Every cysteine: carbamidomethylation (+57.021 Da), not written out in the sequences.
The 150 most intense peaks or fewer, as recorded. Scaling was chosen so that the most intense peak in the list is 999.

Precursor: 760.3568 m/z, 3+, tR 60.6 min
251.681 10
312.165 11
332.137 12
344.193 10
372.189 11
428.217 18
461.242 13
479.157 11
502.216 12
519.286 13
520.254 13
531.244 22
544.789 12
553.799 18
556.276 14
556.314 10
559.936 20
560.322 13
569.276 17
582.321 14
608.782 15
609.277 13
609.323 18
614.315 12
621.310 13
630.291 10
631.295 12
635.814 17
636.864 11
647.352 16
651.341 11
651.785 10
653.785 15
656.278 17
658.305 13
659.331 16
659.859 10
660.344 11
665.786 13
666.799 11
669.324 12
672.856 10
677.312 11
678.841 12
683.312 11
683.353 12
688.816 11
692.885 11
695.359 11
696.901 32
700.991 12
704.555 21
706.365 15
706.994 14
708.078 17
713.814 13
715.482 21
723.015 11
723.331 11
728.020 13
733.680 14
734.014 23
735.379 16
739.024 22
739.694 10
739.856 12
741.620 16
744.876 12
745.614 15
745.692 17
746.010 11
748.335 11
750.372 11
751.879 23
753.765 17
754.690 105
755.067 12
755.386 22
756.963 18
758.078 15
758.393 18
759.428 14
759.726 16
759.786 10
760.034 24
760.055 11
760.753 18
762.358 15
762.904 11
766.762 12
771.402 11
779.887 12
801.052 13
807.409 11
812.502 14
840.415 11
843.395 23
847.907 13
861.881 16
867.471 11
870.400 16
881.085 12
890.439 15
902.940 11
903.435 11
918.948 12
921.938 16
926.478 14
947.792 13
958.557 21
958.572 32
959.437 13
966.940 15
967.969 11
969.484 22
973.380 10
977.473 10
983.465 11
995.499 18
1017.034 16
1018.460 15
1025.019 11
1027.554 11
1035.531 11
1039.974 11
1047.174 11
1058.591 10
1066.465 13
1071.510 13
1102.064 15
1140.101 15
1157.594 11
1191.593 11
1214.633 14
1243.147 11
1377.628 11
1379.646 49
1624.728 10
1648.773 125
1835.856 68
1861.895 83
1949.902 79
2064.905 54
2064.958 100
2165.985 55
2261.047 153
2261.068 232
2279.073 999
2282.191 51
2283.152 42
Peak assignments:
- 609.323: y5+
- 651.341: y11++
- 751.879: y13++
- 1835.856: y15+
- 1949.902: y16+
- 2064.958: y17+
- 2165.985: y18+
- 630.291: b5+
- 966.940: y16-NH3++
- 656.278: b11-H2O++
- 739.024: precursor-CH4SO+++
- 754.690: precursor-NH3+++
- 2279.073: precursor+
Best hit: LTDNWM[+15.9949]NSVDHILDEYLGK
Estimated confidence: 0.90
PTMs: oxidation on M6 | Formula: C100H151N25O34S | Calculated mass: 2278.0576 Da | Precursor error: -4.0 ppm | Matched intensity: 37% | Bond coverage: 8 of 18 | Source protein: Aminopeptidase (D1632_08475, A0A3M7LC71) | Location: 169-187 | Neutral mass: 2278.049 Da | Residues whose order the peaks leave open: N7-S8, V9-D14, E15-K19

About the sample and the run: Organism of origin: Chryseobacterium nematophagum. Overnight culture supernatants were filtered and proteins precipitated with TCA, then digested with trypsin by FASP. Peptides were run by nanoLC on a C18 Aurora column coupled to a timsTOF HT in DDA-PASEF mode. Experimental condition: material: culture supernatant (secreted proteins); genotype: wild type; time: overnight culture; extract: TCA precipitation. The peptides result from digestion with trypsin. Spectrometer: timsTOF HT.